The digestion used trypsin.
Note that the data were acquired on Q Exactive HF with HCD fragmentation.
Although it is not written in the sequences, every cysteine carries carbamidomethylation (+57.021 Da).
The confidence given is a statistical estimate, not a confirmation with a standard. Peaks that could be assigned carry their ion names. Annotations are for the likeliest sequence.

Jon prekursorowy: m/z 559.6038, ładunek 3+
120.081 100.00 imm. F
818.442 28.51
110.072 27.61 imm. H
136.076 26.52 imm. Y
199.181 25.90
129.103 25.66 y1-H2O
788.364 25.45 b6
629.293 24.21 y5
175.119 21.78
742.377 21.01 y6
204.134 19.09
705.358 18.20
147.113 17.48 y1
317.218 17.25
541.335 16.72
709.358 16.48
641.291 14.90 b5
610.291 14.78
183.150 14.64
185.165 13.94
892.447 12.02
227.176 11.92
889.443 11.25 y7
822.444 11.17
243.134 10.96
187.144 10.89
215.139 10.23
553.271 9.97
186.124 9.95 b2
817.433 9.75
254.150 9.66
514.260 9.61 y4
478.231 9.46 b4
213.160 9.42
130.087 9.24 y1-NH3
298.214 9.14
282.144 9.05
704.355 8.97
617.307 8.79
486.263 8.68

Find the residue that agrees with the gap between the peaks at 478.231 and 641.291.
gap=163.060; residue=tyrosine (Y); residue mass=163.063

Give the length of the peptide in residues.
13 amino acid residues.

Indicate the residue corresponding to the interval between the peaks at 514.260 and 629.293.
Delta = 115.033; match: aspartate (D) (residue mass 115.027).

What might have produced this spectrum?
KGEYYFFIDEHTK
Confidence in the match: 99%